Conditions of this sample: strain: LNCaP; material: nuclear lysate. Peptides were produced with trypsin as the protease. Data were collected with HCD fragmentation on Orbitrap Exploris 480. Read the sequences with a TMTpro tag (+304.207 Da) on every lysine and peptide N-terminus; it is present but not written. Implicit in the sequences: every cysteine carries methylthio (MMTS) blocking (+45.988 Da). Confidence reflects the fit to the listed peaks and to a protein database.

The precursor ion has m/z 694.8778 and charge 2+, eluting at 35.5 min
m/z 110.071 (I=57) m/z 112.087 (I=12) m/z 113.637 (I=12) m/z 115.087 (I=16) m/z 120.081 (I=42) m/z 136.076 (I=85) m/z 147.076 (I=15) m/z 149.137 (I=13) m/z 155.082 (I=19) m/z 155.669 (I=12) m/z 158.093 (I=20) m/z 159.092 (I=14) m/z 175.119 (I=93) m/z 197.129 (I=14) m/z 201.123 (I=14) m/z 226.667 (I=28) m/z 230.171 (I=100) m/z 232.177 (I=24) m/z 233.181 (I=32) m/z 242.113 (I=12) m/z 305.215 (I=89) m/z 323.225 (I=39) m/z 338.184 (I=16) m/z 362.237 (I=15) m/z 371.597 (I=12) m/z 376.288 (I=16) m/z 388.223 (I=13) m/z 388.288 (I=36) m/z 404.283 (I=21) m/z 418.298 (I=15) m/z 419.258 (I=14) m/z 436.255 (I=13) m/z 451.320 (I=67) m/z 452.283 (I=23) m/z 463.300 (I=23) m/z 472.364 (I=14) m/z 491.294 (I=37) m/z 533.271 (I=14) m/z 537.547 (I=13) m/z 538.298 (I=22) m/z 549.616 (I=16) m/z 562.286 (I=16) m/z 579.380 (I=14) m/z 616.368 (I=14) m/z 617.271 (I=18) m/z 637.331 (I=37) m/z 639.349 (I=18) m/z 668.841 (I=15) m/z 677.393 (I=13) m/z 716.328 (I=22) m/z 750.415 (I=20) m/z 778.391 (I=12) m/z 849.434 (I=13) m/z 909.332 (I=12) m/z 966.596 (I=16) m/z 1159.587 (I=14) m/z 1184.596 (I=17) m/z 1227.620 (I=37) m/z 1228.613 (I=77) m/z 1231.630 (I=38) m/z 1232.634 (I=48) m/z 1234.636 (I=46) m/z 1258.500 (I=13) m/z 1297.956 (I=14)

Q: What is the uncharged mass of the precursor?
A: 1387.741 Da = 2 × (m/z − 1.00728).

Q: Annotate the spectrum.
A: 175.119 is y1 +R | 338.184 is y2 +Y | 538.298 is y4 +VT | 639.349 is y5 +T | 436.255 is b1 +M | 637.331 is b3 +SN | 750.415 is b4 +I | 158.093 is y1-NH3 | 112.087 is Imm-R-NH3 | 136.076 is Imm-Y | 305.215 is cleaved tag

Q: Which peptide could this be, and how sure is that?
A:
1) MSNITVTYR, confident